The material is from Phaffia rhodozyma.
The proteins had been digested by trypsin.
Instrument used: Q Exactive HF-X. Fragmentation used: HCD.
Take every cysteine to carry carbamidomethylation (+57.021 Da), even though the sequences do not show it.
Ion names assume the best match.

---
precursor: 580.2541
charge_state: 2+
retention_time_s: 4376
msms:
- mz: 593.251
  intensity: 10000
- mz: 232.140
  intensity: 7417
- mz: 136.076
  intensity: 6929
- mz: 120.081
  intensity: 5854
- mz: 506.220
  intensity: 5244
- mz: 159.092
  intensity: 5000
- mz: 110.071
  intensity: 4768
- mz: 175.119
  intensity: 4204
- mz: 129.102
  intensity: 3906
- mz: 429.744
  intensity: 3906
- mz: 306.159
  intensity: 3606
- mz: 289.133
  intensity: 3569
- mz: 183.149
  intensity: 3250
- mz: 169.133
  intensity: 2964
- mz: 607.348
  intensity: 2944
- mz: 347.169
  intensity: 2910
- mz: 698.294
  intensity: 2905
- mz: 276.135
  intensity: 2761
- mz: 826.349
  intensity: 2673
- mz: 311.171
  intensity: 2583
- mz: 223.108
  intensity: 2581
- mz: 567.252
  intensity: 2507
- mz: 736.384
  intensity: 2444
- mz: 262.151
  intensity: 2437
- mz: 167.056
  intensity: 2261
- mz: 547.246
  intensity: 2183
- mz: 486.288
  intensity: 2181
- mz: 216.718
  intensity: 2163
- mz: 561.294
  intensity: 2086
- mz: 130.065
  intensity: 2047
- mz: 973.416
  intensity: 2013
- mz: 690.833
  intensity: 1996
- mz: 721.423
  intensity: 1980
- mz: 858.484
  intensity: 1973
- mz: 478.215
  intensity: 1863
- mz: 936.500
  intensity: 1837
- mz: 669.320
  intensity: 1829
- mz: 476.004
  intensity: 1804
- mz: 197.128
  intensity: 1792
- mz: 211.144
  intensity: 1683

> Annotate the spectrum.
120.08 imm F; 136.08 imm Y; 159.09 imm W; 175.12 y1; 232.14 y2; 276.14 internal FQ; 306.16 a2; 347.17 y3; 567.25 y5; 593.25 b4; 698.29 y6; 826.35 y7; 973.42 y8

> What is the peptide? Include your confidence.
WFQMGYN(deam)GR - 99%